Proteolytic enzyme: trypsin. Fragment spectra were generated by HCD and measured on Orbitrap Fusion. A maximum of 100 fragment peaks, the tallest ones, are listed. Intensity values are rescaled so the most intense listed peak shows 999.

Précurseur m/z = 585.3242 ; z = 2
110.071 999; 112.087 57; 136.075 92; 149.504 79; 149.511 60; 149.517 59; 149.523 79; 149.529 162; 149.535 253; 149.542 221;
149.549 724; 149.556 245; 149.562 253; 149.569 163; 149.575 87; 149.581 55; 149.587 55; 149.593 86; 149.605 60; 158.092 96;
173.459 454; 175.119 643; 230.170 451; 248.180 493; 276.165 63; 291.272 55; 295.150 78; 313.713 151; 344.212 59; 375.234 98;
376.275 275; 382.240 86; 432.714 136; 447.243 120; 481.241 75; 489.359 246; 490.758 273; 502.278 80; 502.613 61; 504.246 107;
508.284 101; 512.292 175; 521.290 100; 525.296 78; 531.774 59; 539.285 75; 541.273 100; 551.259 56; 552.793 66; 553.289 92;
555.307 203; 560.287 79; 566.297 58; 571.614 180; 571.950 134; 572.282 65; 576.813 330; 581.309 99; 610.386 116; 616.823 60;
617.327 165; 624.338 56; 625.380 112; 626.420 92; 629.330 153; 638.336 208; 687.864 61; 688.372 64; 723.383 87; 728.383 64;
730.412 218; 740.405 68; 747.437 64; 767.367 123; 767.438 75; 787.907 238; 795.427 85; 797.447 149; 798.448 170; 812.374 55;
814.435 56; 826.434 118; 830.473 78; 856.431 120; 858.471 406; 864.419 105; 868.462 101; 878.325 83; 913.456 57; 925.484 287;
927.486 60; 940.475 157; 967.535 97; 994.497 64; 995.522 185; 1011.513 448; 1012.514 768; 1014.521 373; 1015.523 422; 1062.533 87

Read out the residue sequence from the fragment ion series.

Neutral precursor mass: 1168.634 Da, from m/z 585.3242 at charge 2+.

For the b series, read from the N-terminus and start from a proton (1.007):
b1 344.212: +343.205 = N with the terminal +229.16
b2 504.246: +160.034 = C(+57.02)
b3 617.327: +113.081 = L/I
b4 730.412: +113.085 = L/I
b5 858.471: +128.059 = Q
b6 995.522: +137.051 = H
Taking water and the last b ion from MH+ leaves 156.11 = R

The assignment is (+229.16)-NC(+57.02)LLQHR, and calculation gives its mass as 1168.634 Da. Caveat: nothing in these steps tells L from I.

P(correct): 95%
Fragment matches: 110.07 H immonium, 112.09 R-NH3 immonium, 158.09 y1-NH3+, 175.12 y1+, 230.17 whole tag, 295.15 y2-NH3+, 344.21 b1+, 504.25 b2+, 576.81 precursor-NH3++, 617.33 b3+, 730.41 b4+, 826.43 y6+, 830.47 a5+, 858.47 b5+, 967.54 a6+, 995.52 b6+